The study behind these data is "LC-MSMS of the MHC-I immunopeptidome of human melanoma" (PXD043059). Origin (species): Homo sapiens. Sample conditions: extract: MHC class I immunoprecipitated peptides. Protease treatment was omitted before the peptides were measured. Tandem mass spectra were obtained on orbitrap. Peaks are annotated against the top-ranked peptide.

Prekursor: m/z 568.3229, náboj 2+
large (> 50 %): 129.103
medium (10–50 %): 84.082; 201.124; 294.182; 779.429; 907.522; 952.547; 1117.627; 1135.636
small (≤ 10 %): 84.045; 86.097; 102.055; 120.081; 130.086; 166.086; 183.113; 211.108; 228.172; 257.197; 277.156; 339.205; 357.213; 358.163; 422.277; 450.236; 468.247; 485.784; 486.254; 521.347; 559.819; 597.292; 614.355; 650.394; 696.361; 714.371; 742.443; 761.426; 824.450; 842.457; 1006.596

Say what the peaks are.
166.086 [y1 +F]; 294.182 [y2 +K]; 422.277 [y3 +K]; 521.347 [y4 +V]; 650.394 [y5 +E]; 779.429 [y6 +E]; 907.522 [y7 +K]; 1006.596 [y8 +V]; 357.213 [b3 +EVK]; 486.254 [b4 +E]; 714.371 [b6 +EV]; 842.457 [b7 +K]; 485.784 [b8^2 +K]; 277.156 [y2-NH3]; 761.426 [y6-H2O]; 211.108 [b2-H2O]; 339.205 [b3-H2O]; 468.247 [b4-H2O]; 597.292 [b5-H2O]; 696.361 [b6-H2O]; 824.450 [b7-H2O]; 952.547 [b8-H2O]; 102.055 [a1]; 201.124 [a2]; 559.819 [precursor-NH3^2]; 1135.636 [precursor]; 228.172 [int(VK)]; 257.197 [int(KK)]; 358.163 [int(EEV)]; 84.045 [imm. E-H2O]; 84.082 [imm. K-NH3]; 120.081 [imm. F]

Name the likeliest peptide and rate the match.
EVKEEVKKF
Estimated confidence: secure, 99%

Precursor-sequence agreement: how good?
The error is +2.4 ppm, given a calculated m/z of 568.3215.

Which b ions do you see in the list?
b3, b4, b6, b7 and b8.